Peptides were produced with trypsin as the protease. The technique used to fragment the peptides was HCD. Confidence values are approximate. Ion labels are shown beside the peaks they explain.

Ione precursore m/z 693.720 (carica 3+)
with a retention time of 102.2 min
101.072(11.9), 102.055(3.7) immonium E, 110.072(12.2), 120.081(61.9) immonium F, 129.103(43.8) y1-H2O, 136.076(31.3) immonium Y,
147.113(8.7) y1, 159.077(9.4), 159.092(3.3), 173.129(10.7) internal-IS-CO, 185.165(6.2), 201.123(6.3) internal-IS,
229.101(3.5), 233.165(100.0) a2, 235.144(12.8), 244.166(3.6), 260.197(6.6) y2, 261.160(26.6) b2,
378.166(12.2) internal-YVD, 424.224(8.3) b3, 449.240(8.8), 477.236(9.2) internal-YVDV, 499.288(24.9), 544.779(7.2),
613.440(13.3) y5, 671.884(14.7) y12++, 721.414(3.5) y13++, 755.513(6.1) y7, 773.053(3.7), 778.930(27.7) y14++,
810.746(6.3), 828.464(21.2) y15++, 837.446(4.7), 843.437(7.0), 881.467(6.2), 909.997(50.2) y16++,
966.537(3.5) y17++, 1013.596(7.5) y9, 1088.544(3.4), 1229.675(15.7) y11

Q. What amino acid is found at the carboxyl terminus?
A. It is lysine (K).

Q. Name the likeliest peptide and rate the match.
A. FIYVDVISEEEAAPKKIK 99%